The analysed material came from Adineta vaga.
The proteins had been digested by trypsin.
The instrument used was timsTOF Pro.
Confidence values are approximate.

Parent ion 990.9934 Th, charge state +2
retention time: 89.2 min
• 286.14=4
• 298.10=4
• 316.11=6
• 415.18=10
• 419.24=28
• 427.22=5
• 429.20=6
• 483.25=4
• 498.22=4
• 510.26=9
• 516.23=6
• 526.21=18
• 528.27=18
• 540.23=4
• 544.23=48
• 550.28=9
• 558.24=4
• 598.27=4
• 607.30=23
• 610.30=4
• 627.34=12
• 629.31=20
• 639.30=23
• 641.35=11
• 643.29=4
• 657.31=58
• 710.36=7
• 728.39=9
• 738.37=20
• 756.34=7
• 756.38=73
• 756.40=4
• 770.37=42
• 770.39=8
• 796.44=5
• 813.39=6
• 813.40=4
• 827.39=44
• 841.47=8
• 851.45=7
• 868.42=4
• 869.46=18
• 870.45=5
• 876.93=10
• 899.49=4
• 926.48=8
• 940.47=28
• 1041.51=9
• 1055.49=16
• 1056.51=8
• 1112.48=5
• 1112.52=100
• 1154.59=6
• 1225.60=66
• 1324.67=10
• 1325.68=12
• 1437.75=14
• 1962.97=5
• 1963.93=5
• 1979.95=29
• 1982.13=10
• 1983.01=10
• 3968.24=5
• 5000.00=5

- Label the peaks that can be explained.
  y3 +PFR (419.24), y4 +M (550.28), y5 +G (607.30), y6 +Y (770.37), y7 +G (827.39), y8 +I (940.47), y9 +D (1055.49), y10 +G (1112.52), y11 +L (1225.60), y12 +V (1324.67), y13 +L (1437.75), y16^2 +EGE (876.93), b4 (415.18), b5 +E (544.23), b6 +L (657.31), b7 +V (756.38), b8 +L (869.46), b9 +G (926.48), b10 +D (1041.51), b11 +I (1154.59), y16-NH3^2 (868.42), b5-H2O (526.21), b6-H2O (639.30), b7-H2O (738.37), b8-H2O (851.45), a5 (516.23), a6 (629.31), a7 (728.39), a8 (841.47), int. VEG (286.14), int. EGEL (429.20), y12 M+1 (1325.68)

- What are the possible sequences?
  EVEGELVLGDIGYGMPFR
Certainty: 99%